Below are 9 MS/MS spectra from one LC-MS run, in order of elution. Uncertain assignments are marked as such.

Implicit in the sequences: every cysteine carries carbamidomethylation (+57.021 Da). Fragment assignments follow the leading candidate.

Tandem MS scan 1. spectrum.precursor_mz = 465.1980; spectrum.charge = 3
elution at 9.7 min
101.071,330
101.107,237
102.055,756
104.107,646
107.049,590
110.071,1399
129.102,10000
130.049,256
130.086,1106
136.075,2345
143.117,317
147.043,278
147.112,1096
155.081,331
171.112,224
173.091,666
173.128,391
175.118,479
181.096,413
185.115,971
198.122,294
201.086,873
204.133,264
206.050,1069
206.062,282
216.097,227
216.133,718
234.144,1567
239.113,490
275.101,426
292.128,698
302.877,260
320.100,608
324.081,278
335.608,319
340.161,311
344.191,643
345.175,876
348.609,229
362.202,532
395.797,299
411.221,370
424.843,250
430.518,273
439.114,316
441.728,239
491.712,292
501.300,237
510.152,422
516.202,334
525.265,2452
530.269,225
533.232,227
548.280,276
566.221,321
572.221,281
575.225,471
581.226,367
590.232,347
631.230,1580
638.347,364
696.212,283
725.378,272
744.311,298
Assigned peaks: 147.112 y1; 234.144 y2; 362.202 y3; 525.265 y4; 638.347 y5; 725.378 y6; 216.133 b2; 129.102 y1-H2O; 130.086 y1-NH3; 344.191 y3-H2O; 345.175 y3-NH3; 173.091 y3-NH3(2+); 198.122 b2-H2O; 101.071 imm(Q); 101.107 imm(K); 102.055 imm(E); 136.075 imm(Y)
Sequence: SKAEAESLYQSK, carrying an iron(III) ion in place of three protons (+52.911 Da) at an undetermined site 90%

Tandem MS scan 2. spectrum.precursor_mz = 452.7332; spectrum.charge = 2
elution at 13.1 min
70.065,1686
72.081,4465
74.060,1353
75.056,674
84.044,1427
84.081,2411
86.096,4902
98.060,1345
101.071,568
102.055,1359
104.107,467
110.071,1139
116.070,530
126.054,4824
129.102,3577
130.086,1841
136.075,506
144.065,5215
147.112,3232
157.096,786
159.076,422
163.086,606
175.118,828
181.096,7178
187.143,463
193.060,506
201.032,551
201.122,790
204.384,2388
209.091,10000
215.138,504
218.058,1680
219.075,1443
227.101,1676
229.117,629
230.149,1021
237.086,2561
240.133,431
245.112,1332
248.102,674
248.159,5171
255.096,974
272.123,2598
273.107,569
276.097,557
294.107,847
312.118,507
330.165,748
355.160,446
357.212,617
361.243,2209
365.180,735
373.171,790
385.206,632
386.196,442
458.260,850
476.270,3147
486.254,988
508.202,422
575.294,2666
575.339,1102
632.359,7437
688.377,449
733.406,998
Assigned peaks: 147.112 y1; 248.159 y2; 361.243 y3; 476.270 y4; 575.339 y5; 632.359 y6; 733.406 y7; 273.107 b2; 129.102 y1-H2O; 130.086 y1-NH3; 230.149 y2-H2O; 458.260 y4-H2O; 255.096 b2-H2O; 312.118 b3-H2O; 144.065 a1; 245.112 a2; 272.123 int(GVD); 330.165 int(DLT); 373.171 int(TGVD); 385.206 int(GVDL); 72.081 imm(V); 74.060 imm(T); 84.044 imm(E-H2O); 84.081 imm(K-NH3); 86.096 imm(L/I); 102.055 imm(E)
Sequence: [Acetyl]-ETGVDLTK 85%
Calculated monoisotopic mass: 903.4549 Da | Backbone bonds with an ion: 7 of 7

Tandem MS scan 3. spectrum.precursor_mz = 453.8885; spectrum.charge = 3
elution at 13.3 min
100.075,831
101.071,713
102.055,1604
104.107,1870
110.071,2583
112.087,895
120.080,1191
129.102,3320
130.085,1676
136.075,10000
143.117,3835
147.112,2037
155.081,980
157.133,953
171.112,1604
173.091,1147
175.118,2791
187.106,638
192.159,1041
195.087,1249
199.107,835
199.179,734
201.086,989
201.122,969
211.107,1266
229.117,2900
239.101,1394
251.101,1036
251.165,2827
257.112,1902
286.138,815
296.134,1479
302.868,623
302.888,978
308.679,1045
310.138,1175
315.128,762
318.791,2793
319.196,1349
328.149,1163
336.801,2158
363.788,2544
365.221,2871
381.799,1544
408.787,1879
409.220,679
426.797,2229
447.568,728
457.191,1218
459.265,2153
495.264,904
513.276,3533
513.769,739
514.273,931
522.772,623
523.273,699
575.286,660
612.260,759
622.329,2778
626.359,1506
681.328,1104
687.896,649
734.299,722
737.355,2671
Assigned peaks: 147.112 y1; 319.196 y3; 513.276 y5; 626.359 y6; 257.112 b2; 328.149 b3; 457.191 b4; 734.299 b6; 129.102 y1-H2O; 130.085 y1-NH3; 201.122 y2-NH3; 495.264 y5-H2O; 239.101 b2-H2O; 310.138 b3-H2O; 229.117 a2; 296.134 int(GHT); 315.128 int(AEN); 409.220 int(LGHT); 102.055 imm(E); 110.071 imm(H); 136.075 imm(Y)
Sequence: [Delta:H(2)C(2)]-ETAENYLGHTAK 85%
Calculated monoisotopic mass: 1358.6466 Da | Backbone bonds with an ion: 7 of 11

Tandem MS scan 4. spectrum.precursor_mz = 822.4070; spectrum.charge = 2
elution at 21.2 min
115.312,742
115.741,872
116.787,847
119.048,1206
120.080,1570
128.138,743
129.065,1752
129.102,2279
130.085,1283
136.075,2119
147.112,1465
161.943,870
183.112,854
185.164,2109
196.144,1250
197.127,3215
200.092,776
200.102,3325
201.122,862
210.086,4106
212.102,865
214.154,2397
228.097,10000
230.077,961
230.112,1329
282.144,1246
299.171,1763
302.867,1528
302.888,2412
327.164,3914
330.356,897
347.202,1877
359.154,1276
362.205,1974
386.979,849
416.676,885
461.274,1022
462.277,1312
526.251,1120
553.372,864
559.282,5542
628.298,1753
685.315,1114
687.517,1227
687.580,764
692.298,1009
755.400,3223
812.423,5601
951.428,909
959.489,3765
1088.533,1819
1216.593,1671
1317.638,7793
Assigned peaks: 347.202 y3; 559.282 y5; 755.400 y7; 812.423 y8; 959.489 y9; 1088.533 y10; 1216.593 y11; 1317.638 y12; 228.097 b2; 327.164 b3; 685.315 b6; 210.086 b2-H2O; 129.065 a1; 200.102 a2; 299.171 a3; 183.112 int(VT-H2O); 197.127 int(PV); 201.122 int(VT); 212.102 int(TQ-H2O); 230.112 int(TQ); 359.154 int(TQE); 120.080 imm(F)
Sequence: [Acetyl]-NAVTQEFGPVPDTAR 80%

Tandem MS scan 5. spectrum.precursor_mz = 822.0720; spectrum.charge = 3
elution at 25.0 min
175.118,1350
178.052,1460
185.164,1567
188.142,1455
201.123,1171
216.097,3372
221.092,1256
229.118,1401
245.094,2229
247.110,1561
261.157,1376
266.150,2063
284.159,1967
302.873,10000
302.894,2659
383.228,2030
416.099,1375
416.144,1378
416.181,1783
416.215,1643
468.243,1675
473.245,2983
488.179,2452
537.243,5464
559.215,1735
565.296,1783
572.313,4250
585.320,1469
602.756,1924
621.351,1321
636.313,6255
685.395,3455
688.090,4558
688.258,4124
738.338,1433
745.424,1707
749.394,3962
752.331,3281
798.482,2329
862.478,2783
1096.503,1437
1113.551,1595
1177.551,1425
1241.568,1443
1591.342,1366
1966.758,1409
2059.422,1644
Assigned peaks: 175.118 y1; 537.243 y5; 636.313 y6; 749.394 y7; 862.478 y8; 245.094 b2; 488.179 b4; 559.215 b5; 688.258 b6; 602.756 b11(2+); 752.331 b14(2+); 473.245 y5-CH4SO; 572.313 y6-CH4SO; 685.395 y7-CH4SO; 798.482 y8-CH4SO
Sequence: [Acetyl]-AMQDAEVSKSDIGEVILVGGM[Oxidation]TR 90%
Calculated monoisotopic mass: 2463.1985 Da | Backbone bonds with an ion: 11 of 22

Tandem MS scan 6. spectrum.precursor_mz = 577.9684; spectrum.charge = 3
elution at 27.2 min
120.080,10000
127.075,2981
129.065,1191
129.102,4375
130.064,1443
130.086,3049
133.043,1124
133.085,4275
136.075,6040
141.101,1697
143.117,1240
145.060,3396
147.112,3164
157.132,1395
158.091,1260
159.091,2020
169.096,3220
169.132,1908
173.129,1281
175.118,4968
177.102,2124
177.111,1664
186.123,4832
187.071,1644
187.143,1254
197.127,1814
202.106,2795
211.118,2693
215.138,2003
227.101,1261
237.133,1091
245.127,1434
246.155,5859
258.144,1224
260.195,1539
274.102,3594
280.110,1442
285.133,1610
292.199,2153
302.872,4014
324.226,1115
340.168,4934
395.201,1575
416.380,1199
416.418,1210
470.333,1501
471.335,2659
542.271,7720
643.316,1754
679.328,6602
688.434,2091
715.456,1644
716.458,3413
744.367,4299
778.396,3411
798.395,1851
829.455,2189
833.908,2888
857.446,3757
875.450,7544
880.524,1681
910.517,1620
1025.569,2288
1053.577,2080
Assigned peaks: nothing assigned
Sequence: unknown

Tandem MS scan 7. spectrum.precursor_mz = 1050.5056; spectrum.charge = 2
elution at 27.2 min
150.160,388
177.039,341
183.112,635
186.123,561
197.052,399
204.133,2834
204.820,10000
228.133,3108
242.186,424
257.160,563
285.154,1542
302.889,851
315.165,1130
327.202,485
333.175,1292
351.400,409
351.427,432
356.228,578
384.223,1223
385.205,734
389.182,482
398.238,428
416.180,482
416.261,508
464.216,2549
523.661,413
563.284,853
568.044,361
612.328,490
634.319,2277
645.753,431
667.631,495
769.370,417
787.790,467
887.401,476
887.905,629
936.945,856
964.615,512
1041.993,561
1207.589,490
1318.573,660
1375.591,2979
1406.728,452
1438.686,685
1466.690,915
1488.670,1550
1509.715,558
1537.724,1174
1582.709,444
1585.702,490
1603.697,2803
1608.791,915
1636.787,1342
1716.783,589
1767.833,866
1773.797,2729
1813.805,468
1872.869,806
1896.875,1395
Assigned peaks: nothing assigned
Sequence: no confident match

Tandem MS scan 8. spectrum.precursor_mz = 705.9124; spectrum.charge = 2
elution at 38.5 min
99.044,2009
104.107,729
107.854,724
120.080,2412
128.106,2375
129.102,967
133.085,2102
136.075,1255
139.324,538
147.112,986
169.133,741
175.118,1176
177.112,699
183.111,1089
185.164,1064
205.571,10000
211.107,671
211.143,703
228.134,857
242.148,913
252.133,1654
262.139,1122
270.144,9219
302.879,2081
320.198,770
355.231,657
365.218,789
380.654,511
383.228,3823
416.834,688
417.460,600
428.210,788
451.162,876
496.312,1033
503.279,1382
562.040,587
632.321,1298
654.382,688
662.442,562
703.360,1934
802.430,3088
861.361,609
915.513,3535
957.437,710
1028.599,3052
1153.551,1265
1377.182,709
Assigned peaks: 147.112 y1; 262.139 y2; 503.279 y5; 632.321 y6; 703.360 y7; 802.430 y8; 915.513 y9; 1028.599 y10; 270.144 b2; 383.228 b3; 496.312 b4; 129.102 y1-H2O; 252.133 b2-H2O; 365.218 b3-H2O; 128.106 a1; 242.148 a2; 355.231 a3; 228.134 int(NI)
Sequence: [Acetyl]-LNIIIVAEGAIDK 80%

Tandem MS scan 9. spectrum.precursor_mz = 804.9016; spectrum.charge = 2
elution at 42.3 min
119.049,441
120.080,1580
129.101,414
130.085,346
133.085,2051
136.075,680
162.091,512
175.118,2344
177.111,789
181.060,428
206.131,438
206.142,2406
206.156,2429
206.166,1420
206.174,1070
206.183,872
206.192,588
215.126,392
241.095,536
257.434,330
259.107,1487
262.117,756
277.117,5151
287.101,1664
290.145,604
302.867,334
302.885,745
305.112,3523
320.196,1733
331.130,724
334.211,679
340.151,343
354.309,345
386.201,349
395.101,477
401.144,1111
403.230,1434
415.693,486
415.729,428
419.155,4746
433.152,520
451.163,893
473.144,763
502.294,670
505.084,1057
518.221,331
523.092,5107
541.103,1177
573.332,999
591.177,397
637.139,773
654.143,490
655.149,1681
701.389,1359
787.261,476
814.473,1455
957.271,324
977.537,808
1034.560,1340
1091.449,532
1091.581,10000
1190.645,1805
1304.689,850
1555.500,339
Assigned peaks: 175.118 y1; 290.145 y2; 403.230 y3; 502.294 y4; 573.332 y5; 701.389 y6; 814.473 y7; 977.537 y8; 1034.560 y9; 1091.581 y10; 1190.645 y11; 1304.689 y12; 305.112 b2; 419.155 b3; 518.221 b4; 386.201 y3-NH3; 287.101 b2-H2O; 401.144 b3-H2O; 277.117 a2; 262.117 int(FN); 120.080 imm(F); 136.075 imm(Y)
Sequence: [Acetyl]-DFNVGGYIQAVLDR 75%

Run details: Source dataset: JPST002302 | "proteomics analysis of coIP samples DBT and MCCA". The biological source of the sample is Mus musculus. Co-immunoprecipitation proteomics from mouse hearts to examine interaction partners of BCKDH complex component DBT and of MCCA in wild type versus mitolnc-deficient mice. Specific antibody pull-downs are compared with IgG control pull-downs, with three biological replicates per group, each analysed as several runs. Sample details: genotype: wild type; treatment: anti-DBT antibody pull-down. Cleavage enzyme: trypsin. Instrument: Q Exactive; fragmentation: HCD.